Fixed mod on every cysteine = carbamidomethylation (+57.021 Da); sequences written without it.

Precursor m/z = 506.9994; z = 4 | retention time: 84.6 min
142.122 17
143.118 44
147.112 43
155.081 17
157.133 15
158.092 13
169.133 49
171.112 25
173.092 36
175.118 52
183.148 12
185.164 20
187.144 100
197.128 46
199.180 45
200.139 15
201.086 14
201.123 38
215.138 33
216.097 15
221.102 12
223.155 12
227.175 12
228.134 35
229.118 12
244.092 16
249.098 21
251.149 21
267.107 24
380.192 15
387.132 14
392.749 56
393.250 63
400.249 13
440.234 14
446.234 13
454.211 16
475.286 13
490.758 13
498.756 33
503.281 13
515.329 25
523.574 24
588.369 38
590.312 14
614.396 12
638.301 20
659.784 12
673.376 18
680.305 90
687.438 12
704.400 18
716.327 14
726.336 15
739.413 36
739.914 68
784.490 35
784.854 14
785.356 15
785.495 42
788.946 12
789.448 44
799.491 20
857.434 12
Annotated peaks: y1 = 147.112, a2 = 187.144, b2-H2O = 197.128, b2 = 215.138, int IEH = 380.192, int PEC = 387.132, y3 = 454.211, y12³⁺ = 523.574, y10²⁺ = 659.784, y5 = 680.305, y11²⁺ = 716.327, y12²⁺ = 784.854, y12²⁺+i = 785.356
Matches:
1) ITIEHLNINCHPECFK: highly likely
Mass error: +3.8 ppm | Share of listed intensity explained: 26% | Bonds covered: 7 of 15 | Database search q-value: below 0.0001 | Protein: Zinc finger protein 185 with LIM domain (znf185, A0A671VRK1) | Observed mass: 2023.968 Da | Residues the ladder does not order: I1-T2, I3-E4, N7-H11, P12-E13, C14-F15

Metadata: Sampled organism(s): Sparus aurata. Recorded for this sample: material: skin mucus; treatment: hypoxia. Cleavage enzyme: trypsin. Acquisition instrument: Q Exactive.